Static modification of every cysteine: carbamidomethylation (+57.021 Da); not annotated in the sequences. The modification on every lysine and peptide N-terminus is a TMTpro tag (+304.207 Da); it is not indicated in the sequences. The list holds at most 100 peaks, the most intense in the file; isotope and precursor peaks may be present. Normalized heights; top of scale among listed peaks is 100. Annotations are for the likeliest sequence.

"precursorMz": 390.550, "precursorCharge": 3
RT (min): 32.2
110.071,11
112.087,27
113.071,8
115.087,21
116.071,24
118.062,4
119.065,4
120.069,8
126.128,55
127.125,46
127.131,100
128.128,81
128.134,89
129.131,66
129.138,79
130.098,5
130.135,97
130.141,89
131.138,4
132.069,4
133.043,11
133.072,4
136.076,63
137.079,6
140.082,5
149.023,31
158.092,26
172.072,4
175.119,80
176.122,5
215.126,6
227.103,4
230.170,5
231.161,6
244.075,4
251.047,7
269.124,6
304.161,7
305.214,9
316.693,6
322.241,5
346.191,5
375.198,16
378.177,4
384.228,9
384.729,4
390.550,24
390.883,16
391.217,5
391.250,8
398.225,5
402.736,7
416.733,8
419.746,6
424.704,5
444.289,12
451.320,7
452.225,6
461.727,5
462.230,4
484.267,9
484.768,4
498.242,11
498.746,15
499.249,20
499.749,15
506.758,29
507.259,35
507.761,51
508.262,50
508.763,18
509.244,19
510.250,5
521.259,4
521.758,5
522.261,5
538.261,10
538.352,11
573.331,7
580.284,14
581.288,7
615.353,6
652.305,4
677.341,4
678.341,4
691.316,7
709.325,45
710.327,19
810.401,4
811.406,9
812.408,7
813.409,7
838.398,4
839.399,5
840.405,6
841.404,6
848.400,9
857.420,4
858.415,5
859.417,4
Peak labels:
175.119  y1
452.225  y4
509.244  y5
580.284  y6
709.325  y7
231.161  b1²⁺
416.733  b6²⁺
158.092  y1-NH3
378.177  y3-NH3
691.316  y7-H2O
573.331  b2-NH3
390.550  precursor³⁺
172.072  internal GGG
112.087  immonium R-NH3
136.076  immonium Y
305.214  tag ion
126.128  reporter
127.125  reporter
127.131  reporter
128.128  reporter
128.134  reporter
129.131  reporter
129.138  reporter
130.135  reporter
130.141  reporter
131.138  reporter
137.079  immonium Y+i
176.122  y1+i
390.883  precursor³⁺+i
391.217  precursor³⁺+2i
510.250  y5+i
581.288  y6+i
710.327  y7+i
Peptide: REAGGGYR - confident
Mods: only the fixed ones; Intensity explained: 63%; Cleavages seen: 6 of 7; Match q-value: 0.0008; Neutral mass: 1168.628 Da

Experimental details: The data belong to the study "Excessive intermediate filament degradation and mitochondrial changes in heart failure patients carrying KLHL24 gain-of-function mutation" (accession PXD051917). Sample from Homo sapiens. The protease used was trypsin. Fragmentation by HCD; spectra measured on Orbitrap Exploris 480.